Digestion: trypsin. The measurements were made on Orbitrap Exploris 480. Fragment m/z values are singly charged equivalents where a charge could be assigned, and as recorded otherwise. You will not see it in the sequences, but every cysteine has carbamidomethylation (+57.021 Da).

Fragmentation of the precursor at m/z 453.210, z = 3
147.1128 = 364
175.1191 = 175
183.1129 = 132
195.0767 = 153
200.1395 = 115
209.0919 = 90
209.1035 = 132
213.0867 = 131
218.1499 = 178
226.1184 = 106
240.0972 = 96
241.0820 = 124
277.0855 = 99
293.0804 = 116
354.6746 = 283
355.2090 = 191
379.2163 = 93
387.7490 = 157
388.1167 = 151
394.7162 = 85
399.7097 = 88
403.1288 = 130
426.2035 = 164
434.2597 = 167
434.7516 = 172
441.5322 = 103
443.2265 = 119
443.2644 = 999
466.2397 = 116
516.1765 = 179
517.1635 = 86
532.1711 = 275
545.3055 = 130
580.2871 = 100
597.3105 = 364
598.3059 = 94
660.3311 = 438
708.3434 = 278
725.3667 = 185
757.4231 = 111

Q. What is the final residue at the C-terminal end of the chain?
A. Lysine, K.

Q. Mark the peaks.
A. y1 at 147.1128; y2-18 at 200.1395; y2 at 218.1499; b2-18 at 240.0972; b2-17 at 241.0820; y6-17^2+ at 354.6746; y3 at 355.2090; b3-17 at 388.1167; y4-17 at 466.2397; b4-18 at 516.1765; b4-17 at 517.1635; y5-17 at 580.2871; y5 at 597.3105; y6-17 at 708.3434; y6 at 725.3667

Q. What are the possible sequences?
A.
#1 QEM[+15.9949]EVQNQHAK (99%)

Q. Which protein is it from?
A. Nibrin (NBN, O60934), residues 725 to 735.

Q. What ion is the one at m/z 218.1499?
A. That peak, m/z 218.1499, is y2: the last 2 residues (AK), charge 1+.